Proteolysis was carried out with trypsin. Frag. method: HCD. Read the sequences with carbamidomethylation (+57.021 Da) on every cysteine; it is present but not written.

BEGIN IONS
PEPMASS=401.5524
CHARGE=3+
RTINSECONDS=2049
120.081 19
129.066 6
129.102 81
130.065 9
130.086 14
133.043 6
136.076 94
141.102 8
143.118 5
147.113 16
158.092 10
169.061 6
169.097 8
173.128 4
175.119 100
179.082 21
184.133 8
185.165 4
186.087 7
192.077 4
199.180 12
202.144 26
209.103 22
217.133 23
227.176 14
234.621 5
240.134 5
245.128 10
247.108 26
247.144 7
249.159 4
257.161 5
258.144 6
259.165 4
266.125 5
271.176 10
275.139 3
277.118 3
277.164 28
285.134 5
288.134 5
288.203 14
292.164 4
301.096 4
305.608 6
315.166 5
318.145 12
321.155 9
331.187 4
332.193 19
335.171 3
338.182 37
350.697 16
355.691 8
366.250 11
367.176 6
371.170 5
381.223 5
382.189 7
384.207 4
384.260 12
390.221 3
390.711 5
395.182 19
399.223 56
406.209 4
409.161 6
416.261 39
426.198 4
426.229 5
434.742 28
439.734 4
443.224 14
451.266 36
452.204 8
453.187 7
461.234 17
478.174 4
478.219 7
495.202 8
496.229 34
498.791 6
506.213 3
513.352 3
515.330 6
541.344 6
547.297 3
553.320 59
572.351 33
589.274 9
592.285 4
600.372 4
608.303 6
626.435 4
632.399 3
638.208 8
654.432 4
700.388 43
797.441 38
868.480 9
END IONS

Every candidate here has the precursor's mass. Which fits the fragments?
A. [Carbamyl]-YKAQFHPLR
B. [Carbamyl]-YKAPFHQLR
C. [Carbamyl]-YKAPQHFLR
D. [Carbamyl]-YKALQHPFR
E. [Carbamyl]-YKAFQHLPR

Answer: B ([Carbamyl]-YKAPFHQLR). Matched b and y fragment ions: 9 for A, 14 for B, 11 for C, 8 for D and 8 for E.

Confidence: confident, 99%
Annotated peaks:
* 120.08 = imm. F
* 136.08 = imm. Y
* 141.10 = internal-AP-CO
* 158.09 = y1-NH3
* 169.10 = internal-AP
* 175.12 = y1
* 179.08 = a1
* 217.13 = internal-PF-CO
* 245.13 = internal-PF
* 266.13 = internal-HQ
* 271.18 = y2-NH3
* 277.16 = y4++
* 285.13 = internal-FH
* 288.20 = y2
* 318.15 = b2-NH3
* 335.17 = b2
* 350.70 = y5++
* 382.19 = internal-PFH
* 390.71 = y6-NH3++
* 399.22 = y6++
* 406.21 = b3
* 416.26 = y3
* 426.23 = y7-NH3++
* 434.74 = y7++
* 498.79 = y8++
* 553.32 = y4
* 700.39 = y5
* 797.44 = y6
* 868.48 = y7